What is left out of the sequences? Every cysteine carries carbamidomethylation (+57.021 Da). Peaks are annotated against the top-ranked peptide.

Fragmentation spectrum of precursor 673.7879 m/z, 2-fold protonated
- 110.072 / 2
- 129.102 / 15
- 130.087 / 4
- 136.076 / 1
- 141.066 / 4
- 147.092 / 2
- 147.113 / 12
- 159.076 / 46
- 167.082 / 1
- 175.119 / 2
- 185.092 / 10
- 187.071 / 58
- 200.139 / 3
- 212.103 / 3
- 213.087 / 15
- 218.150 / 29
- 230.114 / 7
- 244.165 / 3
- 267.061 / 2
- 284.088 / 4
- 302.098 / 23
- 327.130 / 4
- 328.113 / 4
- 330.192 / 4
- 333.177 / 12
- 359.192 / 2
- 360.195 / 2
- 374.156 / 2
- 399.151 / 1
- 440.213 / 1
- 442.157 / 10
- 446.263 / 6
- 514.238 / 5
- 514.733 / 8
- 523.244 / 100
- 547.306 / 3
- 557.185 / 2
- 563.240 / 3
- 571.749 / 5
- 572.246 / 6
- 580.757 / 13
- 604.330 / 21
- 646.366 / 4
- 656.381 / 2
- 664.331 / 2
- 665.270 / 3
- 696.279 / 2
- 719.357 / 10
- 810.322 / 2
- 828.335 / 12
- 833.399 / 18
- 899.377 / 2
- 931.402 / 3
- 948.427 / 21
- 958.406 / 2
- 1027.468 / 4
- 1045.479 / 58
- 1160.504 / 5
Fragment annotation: 147.113: y1 +K; 218.150: y2 +A; 333.177: y3 +D; 446.263: y4 +L; 547.306: y5 +T; 604.330: y6 +G; 719.357: y7 +D; 833.399: y8 +N; 948.427: y9 +D; 1045.479: y10 +P; 523.244: y10++; 1160.504: y11 +D; 580.757: y11++; 187.071: b2 +DA; 302.098: b3 +D; 399.151: b4 +P; 129.102: y1-H2O; 130.087: y1-NH3; 200.139: y2-H2O; 931.402: y9-NH3; 1027.468: y10-H2O; 514.238: y10-H2O++; 514.733: y10-NH3++; 571.749: y11-H2O++; 572.246: y11-NH3++; 284.088: b3-H2O; 159.076: a2; 665.270: prec-NH3++; 185.092: int DP-CO; 213.087: int DP; 327.130: int PDN; 328.113: int DPD; 442.157: int DPDN
Plausible peptides:
1. DADPDNDGTLDAK	confident
Elemental formula: C53H83N15O26; Precursor error: -1.6 ppm; Backbone bonds with an ion: 11 of 12; Measured neutral mass: 1345.561 Da; Order not fixed by the main ion series: D1-A2

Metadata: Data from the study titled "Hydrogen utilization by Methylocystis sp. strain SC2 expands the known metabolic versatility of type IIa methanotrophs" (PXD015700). The analysed material came from Methylocystis hydrogenophila. The peptides result from digestion with trypsin. Spectra were acquired on Q Exactive.